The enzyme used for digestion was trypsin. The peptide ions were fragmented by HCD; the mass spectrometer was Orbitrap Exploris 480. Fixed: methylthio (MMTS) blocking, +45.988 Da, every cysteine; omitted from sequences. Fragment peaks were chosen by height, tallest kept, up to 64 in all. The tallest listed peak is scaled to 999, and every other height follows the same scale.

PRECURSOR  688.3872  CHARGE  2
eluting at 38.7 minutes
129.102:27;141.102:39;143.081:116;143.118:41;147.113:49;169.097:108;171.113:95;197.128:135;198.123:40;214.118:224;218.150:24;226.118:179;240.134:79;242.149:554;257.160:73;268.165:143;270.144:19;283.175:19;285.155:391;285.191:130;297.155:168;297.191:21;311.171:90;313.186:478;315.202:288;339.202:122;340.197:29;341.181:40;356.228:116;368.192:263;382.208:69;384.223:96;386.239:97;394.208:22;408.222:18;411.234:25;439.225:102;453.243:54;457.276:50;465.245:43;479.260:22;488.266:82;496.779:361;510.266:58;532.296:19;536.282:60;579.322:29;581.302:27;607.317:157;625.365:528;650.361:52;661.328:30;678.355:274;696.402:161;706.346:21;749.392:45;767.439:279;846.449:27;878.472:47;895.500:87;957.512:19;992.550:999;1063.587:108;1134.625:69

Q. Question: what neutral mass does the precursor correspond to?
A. Applying (m/z − 1.00728) × 2 yields 1374.760 Da.

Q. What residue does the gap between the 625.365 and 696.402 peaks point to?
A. The residue mass of alanine (A) is 71.037, which matches the gap of 71.037.

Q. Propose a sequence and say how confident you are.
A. AAVAAPQAAPAAAPAK - firm

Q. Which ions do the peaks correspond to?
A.
mz,ion
992.550,y11
242.149,b3
625.365,y7
313.186,b4
496.779,y11++
315.202,y3
767.439,y9
368.192,internal-AAPQ
214.118,internal-AAA
226.118,internal-PQ
297.155,internal-APQ
696.402,y8
285.191,a4
339.202,internal-VAAP
143.081,b2
356.228,a5
169.097,internal-AP
1063.587,y12
386.239,y4
384.223,b5
171.113,internal-AV
311.171,internal-AAPA
895.500,y10
488.266,y11-NH3++
240.134,internal-AAP
1134.625,y13
536.282,internal-PQAAPA
457.276,y5
147.113,y1
878.472,y10-NH3
465.245,internal-PQAAP
143.118,internal-AV-CO
198.123,internal-PQ-CO
141.102,internal-AP-CO
129.102,y1-H2O
218.150,y2
479.260,internal-PAAAPA
297.191,y3-H2O
532.296,y12++
408.222,internal-PAAAP